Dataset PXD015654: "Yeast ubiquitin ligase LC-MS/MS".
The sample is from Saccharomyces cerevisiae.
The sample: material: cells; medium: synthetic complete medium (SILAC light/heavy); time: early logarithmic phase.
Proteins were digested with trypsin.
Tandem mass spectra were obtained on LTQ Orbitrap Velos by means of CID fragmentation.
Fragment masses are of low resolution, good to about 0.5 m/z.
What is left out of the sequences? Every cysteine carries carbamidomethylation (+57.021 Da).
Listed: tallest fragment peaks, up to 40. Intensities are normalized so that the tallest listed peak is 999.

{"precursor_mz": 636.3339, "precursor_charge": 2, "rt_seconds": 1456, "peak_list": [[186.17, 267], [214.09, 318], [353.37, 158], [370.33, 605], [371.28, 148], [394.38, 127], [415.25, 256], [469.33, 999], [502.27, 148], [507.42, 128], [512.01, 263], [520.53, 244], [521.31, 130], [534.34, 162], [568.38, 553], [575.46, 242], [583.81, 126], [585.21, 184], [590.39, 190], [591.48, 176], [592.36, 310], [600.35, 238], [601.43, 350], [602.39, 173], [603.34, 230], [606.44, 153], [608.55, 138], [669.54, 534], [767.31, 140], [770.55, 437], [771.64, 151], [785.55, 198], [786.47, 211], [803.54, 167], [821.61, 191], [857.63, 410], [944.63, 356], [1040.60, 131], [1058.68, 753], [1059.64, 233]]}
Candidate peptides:
  NVNSSTTVVNAR[Label:13C(6)15N(4)] (99%)
Modifications: a heavy SILAC label on R12; Elemental formula: C44[13C]6H88N14[15N]4O20; Calculated mass: 1270.6505 Da; Precursor error: +2.2 ppm; Intensity explained: 66%; Backbone bonds with an ion: 8 of 11; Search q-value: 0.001; Source protein: Ras-like protein 2 (RAS2, P01120); Neutral mass: 1270.653 Da; Order not fixed by the main ion series: N1-V2, N10-R12
Identified fragments: [(370.33, "y3+ +NAR[Label:13C(6)15N(4)]"), (469.33, "y4+ +V"), (568.38, "y5+ +V"), (669.54, "y6+ +T"), (770.55, "y7+ +T"), (857.63, "y8+ +S"), (944.63, "y9+ +S"), (1058.68, "y10+ +N"), (214.09, "b2+ +NV"), (415.25, "b4+ +NS"), (502.27, "b5+ +S"), (603.34, "b6+ +T"), (803.54, "b8+ +TV"), (353.37, "y3-NH3+"), (1040.60, "y10-H2O+"), (785.55, "b8-H2O+"), (786.47, "b8-NH3+"), (186.17, "a2+"), (371.28, "y3+ iso1"), (771.64, "y7+ iso1"), (1059.64, "y10+ iso1")]